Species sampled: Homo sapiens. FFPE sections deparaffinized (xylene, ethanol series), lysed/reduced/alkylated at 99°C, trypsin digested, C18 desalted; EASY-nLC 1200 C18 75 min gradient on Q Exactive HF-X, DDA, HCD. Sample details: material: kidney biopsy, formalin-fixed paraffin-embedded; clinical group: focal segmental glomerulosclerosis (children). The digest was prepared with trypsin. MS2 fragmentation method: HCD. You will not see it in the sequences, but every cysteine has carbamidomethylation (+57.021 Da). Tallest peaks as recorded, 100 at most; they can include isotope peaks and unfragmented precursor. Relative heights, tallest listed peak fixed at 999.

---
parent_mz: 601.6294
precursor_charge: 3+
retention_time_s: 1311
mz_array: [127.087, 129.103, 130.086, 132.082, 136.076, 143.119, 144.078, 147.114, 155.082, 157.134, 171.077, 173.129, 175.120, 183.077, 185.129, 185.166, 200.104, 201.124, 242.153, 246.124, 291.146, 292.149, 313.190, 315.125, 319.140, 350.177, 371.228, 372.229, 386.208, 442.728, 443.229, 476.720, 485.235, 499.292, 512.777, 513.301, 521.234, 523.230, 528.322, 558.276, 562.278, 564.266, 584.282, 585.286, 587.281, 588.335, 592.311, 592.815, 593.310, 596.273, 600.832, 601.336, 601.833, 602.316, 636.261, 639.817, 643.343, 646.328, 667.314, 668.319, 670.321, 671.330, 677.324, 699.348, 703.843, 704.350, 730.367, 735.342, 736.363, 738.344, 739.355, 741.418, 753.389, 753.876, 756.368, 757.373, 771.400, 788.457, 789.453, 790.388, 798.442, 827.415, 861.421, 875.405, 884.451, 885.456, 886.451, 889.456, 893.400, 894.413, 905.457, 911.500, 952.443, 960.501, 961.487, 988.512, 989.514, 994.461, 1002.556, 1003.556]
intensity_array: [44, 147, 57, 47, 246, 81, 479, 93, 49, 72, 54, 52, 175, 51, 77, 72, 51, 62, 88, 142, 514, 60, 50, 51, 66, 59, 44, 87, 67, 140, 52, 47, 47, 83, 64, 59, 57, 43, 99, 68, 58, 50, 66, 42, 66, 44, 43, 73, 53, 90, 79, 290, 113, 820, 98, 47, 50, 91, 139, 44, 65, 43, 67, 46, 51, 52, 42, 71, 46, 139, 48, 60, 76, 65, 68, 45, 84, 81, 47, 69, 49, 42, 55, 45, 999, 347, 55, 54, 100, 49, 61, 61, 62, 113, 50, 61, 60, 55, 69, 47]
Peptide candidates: unknown
Observed mass: 1801.866 Da